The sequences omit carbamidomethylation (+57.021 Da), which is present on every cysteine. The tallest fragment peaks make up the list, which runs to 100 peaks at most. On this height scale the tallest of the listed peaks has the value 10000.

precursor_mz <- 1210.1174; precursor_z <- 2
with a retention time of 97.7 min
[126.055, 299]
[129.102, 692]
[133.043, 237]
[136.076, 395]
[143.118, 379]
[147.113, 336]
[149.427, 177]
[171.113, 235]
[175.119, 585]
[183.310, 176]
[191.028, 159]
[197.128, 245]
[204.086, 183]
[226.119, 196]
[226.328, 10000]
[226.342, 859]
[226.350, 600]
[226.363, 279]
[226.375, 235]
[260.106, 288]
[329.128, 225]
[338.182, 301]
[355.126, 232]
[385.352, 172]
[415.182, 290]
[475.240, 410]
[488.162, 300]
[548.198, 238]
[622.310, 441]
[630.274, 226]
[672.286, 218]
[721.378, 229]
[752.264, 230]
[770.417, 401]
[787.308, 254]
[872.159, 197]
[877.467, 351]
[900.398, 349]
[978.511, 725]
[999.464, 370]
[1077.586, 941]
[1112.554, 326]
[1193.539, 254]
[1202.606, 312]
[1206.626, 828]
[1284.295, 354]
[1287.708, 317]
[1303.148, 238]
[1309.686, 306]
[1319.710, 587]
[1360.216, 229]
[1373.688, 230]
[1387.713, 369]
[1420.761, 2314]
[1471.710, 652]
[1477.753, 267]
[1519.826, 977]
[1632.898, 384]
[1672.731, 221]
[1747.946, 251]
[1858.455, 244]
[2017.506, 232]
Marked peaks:
175.119  y1
338.182  y2
475.240  y3
622.310  y4
721.378  y5
877.467  y7
978.511  y8
1077.586  y9
1206.626  y10
1319.710  y11
1420.761  y12
1519.826  y13
1632.898  y14
1747.946  y15
171.113  b2
415.182  b4
672.286  b6
787.308  b7
900.398  b8
999.464  b9
143.118  a2
488.162  int. DEQD
136.076  immonium Y
Peptide candidates:
* GIEDEQDLVTLEVTGVVFHYR: 90%
Elemental formula: C108H167N27O36
Monoisotopic mass: 2418.2067 Da
Precursor error: +5.6 ppm
Explained intensity: 36%
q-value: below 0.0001
Protein match: Neurocan core protein (Ncan, P55067)
Organism: Rattus norvegicus

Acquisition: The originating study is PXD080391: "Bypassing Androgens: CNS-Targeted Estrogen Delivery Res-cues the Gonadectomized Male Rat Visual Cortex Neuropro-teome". The sample analysed here came from Rattus norvegicus. The study asks how androgen deprivation by orchiectomy changes the visual cortex proteome of male Brown Norway rats. It also tests whether brain-targeted estradiol delivery from DHED prodrug eye drops reverses these changes. The discovery comparison is intact (naive) versus orchiectomized rats, n=5 each; a second set compares orchiectomized rats given DHED or vehicle eye drops for 21 days. Sample details: strain: Brown Norway; material: visual cortex; treatment: orchiectomy. Proteins were digested with trypsin. These spectra were measured on Orbitrap Exploris 480.